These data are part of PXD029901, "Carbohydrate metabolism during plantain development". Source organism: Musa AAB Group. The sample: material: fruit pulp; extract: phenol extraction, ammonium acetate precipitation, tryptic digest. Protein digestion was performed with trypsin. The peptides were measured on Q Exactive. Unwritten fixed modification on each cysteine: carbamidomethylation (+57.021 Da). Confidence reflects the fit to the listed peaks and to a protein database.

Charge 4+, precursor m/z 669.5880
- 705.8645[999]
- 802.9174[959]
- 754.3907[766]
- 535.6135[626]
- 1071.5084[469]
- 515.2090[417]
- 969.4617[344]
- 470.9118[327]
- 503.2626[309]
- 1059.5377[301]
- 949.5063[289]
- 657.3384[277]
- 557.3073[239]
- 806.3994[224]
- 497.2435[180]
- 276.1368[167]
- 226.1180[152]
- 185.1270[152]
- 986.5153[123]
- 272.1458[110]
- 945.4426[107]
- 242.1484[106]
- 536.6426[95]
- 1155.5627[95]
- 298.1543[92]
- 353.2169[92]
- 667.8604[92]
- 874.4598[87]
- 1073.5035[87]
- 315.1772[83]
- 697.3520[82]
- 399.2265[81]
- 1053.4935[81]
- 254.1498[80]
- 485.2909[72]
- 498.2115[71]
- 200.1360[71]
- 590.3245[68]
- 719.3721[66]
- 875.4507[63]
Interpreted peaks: 705.86 [y13 2+], 802.92 [y15 2+], 754.39 [y14 2+], 535.61 [y15 3+], 1071.51 [b9], 515.21 [int(PQSSD)], 470.91 [y13 3+], 503.26 [y14 3+], 657.34 [y12 2+], 557.31 [b4], 226.12 [int(PQ)], 298.15 [b2-NH3], 315.18 [b2], 697.35 [y13-NH3 2+], 1053.49 [b9-H2O]
Potential peptides:
- WKIEPQSSDPPPPTNYAGGRPPQR, very likely
Modifications: none
Chemical formula: C119H179N35O36
Theoretical neutral mass: 2674.3252 Da
Precursor error: -0.9 ppm
Explained intensity: 65%
Bonds covered: 6 of 23